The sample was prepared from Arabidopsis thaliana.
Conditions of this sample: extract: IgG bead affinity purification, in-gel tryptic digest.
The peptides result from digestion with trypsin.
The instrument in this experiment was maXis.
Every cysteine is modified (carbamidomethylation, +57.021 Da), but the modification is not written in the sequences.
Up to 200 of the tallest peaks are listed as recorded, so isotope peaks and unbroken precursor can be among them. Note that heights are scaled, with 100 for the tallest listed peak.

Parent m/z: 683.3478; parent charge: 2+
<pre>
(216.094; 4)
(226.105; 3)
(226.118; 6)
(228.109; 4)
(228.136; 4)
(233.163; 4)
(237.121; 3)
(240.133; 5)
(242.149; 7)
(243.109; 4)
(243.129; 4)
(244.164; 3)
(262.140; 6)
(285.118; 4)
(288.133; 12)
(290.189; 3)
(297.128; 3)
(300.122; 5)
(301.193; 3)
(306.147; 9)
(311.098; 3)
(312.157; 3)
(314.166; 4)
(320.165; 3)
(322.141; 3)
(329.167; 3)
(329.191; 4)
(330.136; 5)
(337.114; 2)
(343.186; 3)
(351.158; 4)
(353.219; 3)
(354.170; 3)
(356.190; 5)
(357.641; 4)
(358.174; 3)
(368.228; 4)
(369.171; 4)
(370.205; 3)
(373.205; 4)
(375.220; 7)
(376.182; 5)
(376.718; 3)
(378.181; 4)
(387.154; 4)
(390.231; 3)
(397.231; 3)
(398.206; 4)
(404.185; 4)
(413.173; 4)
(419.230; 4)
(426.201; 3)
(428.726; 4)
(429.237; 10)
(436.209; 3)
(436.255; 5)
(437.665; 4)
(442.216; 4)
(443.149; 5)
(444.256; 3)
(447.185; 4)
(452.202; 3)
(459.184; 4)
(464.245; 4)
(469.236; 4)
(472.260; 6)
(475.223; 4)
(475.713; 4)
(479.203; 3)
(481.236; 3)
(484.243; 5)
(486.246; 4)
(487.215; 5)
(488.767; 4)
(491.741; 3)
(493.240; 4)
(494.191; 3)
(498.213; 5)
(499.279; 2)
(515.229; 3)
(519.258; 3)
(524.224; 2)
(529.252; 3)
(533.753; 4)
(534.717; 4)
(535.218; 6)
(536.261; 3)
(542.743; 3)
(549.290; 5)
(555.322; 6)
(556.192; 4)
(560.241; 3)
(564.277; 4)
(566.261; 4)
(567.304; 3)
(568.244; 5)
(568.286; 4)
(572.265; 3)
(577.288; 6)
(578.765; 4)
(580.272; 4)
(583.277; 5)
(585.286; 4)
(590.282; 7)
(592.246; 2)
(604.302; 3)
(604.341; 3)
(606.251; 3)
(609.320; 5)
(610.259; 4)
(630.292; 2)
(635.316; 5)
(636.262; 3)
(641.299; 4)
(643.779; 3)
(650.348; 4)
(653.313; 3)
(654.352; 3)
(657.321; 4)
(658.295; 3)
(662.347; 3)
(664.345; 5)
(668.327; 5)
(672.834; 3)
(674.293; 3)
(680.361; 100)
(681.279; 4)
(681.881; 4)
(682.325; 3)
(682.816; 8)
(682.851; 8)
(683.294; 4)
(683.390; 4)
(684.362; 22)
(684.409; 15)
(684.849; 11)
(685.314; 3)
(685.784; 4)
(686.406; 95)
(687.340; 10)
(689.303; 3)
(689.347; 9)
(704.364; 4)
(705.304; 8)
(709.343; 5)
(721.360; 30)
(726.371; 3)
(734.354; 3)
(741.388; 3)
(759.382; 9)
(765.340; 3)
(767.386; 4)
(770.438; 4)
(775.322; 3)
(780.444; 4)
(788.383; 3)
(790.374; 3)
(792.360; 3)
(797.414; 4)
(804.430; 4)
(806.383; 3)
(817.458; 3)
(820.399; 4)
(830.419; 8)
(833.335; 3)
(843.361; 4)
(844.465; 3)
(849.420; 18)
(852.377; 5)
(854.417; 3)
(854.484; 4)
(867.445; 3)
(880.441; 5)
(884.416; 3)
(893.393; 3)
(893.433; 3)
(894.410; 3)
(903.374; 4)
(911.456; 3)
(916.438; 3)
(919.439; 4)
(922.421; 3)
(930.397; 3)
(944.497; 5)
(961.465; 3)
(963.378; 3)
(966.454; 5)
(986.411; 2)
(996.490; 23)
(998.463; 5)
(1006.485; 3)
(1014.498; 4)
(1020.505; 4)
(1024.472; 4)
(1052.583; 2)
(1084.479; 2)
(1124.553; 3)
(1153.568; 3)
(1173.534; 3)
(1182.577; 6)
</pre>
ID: LAGQFQGSFTGPR
Match probability: 90%
Modified residues: none
Elemental formula: C61H92N18O18
Monoisotopic mass: 1364.6837 Da
Precursor error: -1.9 ppm
Share of listed intensity explained: 9%
Bond coverage: 6 of 12
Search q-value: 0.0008
Observed mass: 1364.681 Da
Order taken from the database: L1-G3, S8-T10, G11-R13
Identified fragments: y7 (721.360), y9 (996.490), y8 (849.420), b3 (242.149), y6 (664.345), y3 (329.191), b9-NH3 (919.439), b4 (370.205), y10 (1124.553)